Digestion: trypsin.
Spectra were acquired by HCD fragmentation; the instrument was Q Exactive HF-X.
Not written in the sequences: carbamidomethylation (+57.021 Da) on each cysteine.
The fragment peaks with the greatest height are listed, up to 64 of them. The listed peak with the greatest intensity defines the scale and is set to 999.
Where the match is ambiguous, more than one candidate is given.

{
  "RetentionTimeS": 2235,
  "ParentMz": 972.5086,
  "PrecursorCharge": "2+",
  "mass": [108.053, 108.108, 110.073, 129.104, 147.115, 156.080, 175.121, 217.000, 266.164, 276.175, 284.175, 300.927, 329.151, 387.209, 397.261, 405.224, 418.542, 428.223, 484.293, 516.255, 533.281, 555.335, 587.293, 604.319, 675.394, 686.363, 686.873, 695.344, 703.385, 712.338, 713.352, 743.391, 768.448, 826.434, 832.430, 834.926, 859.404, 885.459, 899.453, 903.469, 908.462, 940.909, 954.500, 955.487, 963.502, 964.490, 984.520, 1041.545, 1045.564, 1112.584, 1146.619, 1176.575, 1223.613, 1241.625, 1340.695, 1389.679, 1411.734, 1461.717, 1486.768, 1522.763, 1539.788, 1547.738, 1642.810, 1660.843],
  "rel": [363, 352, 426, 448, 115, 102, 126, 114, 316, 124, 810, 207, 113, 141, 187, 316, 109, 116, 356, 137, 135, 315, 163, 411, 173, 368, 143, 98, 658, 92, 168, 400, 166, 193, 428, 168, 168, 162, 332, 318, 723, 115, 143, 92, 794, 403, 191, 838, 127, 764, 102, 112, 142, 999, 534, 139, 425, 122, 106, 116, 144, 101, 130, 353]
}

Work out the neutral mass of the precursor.
1943.003 Da [(m/z − 1.00728) × 2].

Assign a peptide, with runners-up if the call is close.
KFEQAVEAGSENVASLHK (very high)

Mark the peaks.
immonium H (110.073); y1-H2O+ (129.104); y1+ (147.115); y2-H2O+ (266.164); b2+ (276.175); y2+ (284.175); int EQA (329.151); b3-H2O+ (387.209); y3+ (397.261); b3+ (405.224); int EQAV (428.223); y4+ (484.293); b4-NH3+ (516.255); b4+ (533.281); y5+ (555.335); b5-NH3+ (587.293); b5+ (604.319); a6+ (675.394); b6-NH3+ (686.363); b13++ (695.344); b6+ (703.385); y7+ (768.448); b7+ (832.430); y16++ (834.926); b8-H2O+ (885.459); b17++ (899.453); b8+ (903.469); y17++ (908.462); p-H2O++ (963.502); y9+ (984.520); y10+ (1041.545); y11+ (1112.584); b11+ (1176.575); y12-H2O+ (1223.613); y12+ (1241.625); y13+ (1340.695); b13+ (1389.679); y14+ (1411.734); y15-NH3+ (1522.763); y15+ (1539.788); b15+ (1547.738); b16-H2O+ (1642.810); b16+ (1660.843)

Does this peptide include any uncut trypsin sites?
1, on the C-terminal side of K1.

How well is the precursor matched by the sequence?
That is an error of +14.3 ppm, since the calculated m/z is 972.4947.

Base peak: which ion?
The m/z 1241.625 peak is y12+, meaning the last 12 residues (EAGSENVASLHK), charge 1+.

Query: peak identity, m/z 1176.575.
What appears at m/z 1176.575 is b11+, namely the first 11 residues (KFEQAVEAGSE), charge 1+.